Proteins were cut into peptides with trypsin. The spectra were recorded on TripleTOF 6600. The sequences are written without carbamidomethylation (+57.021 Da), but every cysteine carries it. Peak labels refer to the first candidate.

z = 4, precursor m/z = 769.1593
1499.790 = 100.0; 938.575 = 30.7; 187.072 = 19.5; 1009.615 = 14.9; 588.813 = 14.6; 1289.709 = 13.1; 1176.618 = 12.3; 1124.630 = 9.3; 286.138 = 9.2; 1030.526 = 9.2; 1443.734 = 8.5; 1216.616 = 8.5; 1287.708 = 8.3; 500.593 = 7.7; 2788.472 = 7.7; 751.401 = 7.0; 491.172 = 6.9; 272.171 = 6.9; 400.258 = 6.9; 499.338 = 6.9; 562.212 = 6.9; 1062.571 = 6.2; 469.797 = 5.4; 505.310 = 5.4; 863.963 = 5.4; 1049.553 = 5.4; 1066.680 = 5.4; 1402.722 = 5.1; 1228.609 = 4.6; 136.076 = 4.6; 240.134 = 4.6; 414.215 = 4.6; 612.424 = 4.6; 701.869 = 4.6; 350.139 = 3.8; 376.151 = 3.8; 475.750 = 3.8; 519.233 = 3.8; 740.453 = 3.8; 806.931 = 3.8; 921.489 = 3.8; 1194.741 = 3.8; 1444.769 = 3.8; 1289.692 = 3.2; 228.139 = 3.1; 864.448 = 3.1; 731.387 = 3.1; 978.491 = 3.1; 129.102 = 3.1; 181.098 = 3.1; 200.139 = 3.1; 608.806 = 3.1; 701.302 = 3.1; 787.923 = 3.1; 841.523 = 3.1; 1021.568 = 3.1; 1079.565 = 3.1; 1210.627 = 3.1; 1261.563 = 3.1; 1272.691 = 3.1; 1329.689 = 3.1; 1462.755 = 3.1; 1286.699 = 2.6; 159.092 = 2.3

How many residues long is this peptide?
It contains 28 residues.

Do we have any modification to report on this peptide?
No modification to report.

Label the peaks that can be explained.
immonium Y: 136.076
immonium W: 159.092
b2: 187.072
y2: 272.171
b3: 286.138
internal PDY: 376.151
internal WLN: 414.215
y8++: 469.797
y4: 499.338
y13+++: 500.593
y9++: 505.310
internal PDYDA: 562.212
b12-H2O++: 608.806
y5: 612.424
y12++: 701.869
b14++: 731.387
b15++: 787.923
y14++: 806.931
y7: 841.523
y15++: 863.963
y8: 938.575
y9: 1009.615
b11-H2O: 1030.526
y10: 1124.630
y21++: 1210.627
b12-H2O: 1216.616
y23-H2O++: 1286.699
y11: 1287.708
b13-H2O: 1329.689
y12: 1402.722
b14-H2O: 1443.734
y13: 1499.790
y25: 2788.472

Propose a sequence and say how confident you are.
#1 EGVPTAVSHGLWLNIPDYDAPTQLVKPR [firm, 99%]

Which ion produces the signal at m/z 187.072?
At m/z 187.072 the ion is b2, which denotes the first 2 residues (EG), charge 1+.